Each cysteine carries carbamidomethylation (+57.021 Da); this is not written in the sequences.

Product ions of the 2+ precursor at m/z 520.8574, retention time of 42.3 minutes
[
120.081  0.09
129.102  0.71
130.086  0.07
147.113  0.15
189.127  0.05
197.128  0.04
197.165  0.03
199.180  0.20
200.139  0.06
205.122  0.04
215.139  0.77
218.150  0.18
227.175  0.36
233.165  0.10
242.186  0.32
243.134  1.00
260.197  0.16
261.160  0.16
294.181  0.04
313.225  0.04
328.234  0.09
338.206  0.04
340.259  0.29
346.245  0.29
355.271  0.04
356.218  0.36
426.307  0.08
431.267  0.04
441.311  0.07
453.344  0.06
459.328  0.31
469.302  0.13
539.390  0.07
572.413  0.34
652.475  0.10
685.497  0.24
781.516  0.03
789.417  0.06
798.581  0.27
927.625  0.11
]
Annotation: y1 +K at 147.113, y2 +A at 218.150, y3 +K at 346.245, y4 +L at 459.328, y5 +I at 572.413, y6 +L at 685.497, y7 +L at 798.581, y8 +E at 927.625, b2 +IE at 243.134, b3 +L at 356.218, b4 +L at 469.302, y1-H2O at 129.102, y1-NH3 at 130.086, y2-H2O at 200.139, y3-H2O at 328.234, b3-H2O at 338.206, a2 at 215.139, internal-LL-CO at 199.180, internal-LL at 227.175, internal-LK at 242.186, internal-LKA at 313.225, internal-LLI at 340.259, internal-ILK at 355.271, internal-ILKA at 426.307, internal-LLIL at 453.344
Best hit: IELLILKAK (prob. 99%)
Chemical formula: C50H93N11O12 | Calculated monoisotopic mass: 1039.7005 Da | Bonds covered: 8 of 8 | Stretches of unproven order: none

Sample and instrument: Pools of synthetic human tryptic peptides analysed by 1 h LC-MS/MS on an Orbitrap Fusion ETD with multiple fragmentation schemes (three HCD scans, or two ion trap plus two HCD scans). The sample: run type: standard. Fragmentation by HCD. The peptides are synthetic standards.